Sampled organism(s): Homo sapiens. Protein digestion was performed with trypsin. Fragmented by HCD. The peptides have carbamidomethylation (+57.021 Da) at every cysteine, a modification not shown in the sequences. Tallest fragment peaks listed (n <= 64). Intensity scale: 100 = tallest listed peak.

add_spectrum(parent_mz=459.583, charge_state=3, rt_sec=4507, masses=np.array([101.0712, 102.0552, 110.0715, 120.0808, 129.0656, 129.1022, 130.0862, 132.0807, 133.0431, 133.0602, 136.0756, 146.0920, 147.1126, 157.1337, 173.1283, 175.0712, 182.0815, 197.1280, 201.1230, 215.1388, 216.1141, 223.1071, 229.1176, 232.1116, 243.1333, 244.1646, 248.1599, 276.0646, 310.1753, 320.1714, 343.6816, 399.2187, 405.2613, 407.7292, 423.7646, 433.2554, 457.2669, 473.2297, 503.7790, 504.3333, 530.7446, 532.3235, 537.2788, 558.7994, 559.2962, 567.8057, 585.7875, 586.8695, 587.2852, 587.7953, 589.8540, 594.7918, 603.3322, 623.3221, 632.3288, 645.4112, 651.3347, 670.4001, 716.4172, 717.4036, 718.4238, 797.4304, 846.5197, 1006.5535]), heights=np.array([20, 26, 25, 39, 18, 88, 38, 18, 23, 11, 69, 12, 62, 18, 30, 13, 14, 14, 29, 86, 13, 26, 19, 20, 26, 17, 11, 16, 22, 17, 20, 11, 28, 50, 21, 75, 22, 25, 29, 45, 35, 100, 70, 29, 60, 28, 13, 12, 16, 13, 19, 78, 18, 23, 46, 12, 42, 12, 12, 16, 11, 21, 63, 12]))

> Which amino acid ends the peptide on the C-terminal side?
Lysine (K)

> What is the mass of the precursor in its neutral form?
A neutral mass of 1375.727 Da follows from (m/z − 1.00728) × 3.

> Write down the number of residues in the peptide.
11 residues in total.

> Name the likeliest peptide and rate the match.
LEQCPIRGLYK
ID confidence: firm
Could also be: nothing close

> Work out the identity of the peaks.
129.1022: y1-H2O, 215.1388: a2, 136.0756: imm(Y), 846.5197: y7, 147.1126: y1, 559.2962: y9-NH3^2+, 632.3288: y10^2+, 130.0862: y1-NH3, 503.7790: y8^2+, 567.8057: y9^2+, 243.1333: b2, 102.0552: imm(E), 623.3221: y10-H2O^2+, 133.0431: imm(C(cam)), 310.1753: y2, 423.7646: y7^2+, 101.0712: imm(Q), 1006.5535: y8

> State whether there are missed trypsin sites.
Cleavage was missed after R7, for a total of 1.

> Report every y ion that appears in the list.
y1, y2, y7, y8, y9 and y10.